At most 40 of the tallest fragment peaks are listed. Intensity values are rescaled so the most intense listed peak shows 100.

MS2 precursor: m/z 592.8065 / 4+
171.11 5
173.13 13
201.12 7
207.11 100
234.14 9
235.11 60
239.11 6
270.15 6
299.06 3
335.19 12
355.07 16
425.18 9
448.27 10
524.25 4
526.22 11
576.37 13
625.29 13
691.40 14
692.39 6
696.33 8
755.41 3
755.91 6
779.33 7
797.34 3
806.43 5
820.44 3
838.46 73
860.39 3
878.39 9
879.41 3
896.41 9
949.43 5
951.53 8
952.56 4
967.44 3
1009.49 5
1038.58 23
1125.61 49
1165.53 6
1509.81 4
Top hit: YAVTDAHTPSSISSIFDKLTSK, probability 99%
PTMs: none
Monoisotopic mass: 2367.1958 Da
Precursor error: +0.5 ppm
Intensity explained: 73%
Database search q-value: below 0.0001
Species: Sordaria macrospora
Observed mass: 2367.197 Da
Matched peaks: {"234.14": "y2", "335.19": "y3", "448.27": "y4", "576.37": "y5", "691.40": "y6", "838.46": "y7", "1038.58": "y9", "1125.61": "y10", "1509.81": "y14", "755.41": "y14^2", "235.11": "b2", "207.11": "a2", "173.13": "internal VT-CO", "201.12": "internal VT", "239.11": "internal HT", "425.18": "internal TDAH"}

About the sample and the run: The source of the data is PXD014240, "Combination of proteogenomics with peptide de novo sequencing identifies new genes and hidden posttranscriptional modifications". Organism: Sordaria macrospora. Conditions of this sample: strain: R19027 (wild type); genotype: wild type; genome: PRJNA391581; material: mycelium; time: 7 days; medium: BMM liquid medium; method: trypsin digestion, pH 8. Proteins were digested with trypsin.